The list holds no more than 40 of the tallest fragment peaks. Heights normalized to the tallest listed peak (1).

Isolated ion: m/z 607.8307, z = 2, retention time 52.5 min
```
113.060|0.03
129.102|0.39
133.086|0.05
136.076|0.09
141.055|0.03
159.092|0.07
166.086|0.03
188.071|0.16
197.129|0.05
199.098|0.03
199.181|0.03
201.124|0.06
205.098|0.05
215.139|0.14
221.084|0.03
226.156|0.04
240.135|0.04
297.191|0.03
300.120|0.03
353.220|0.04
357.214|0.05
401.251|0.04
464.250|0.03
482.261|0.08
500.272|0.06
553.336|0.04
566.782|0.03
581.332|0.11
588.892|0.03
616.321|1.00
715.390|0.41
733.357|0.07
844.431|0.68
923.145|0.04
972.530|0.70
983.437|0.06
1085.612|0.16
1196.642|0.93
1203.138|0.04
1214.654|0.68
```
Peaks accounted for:
y1+	205.098
y5+	616.321
y6+	715.390
y7+	844.431
y8+	972.530
y9+	1085.612
b4+	500.272
b3-H2O+	353.220
b4-H2O+	482.261
b5-H2O+	581.332
a2+	215.139
precursor+	1214.654
internal VP	197.129
internal KEV	357.214
Imm-W	159.092
ID: EIKEVPSRAW
Posterior probability: 99%
PTMs: none; Chemical formula: C55H87N15O16; Theoretical neutral mass: 1213.6455 Da; Error: +1.1 ppm; Bond coverage: 6 of 9; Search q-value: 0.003; Protein match: G protein-regulated inducer of neurite outgrowth 3 (GPRIN3, Q6ZVF9); Residues: 308-317; Protein's organism: Homo sapiens; Observed mass: 1213.647 Da; Stretches of unproven order: P6-A9

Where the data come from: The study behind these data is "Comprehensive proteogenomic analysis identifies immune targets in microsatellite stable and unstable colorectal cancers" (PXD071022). Organism: Homo sapiens. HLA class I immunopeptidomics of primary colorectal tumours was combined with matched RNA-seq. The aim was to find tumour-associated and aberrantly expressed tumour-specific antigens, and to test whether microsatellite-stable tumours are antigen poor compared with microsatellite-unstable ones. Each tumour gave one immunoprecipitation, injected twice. Sample details: material: primary tumor tissue (large intestine); clinical group: colorectal adenocarcinoma; extract: HLA class I peptides (W6/32 immunoprecipitation). Enzyme: none (no digestion step). Run on Orbitrap Ascend.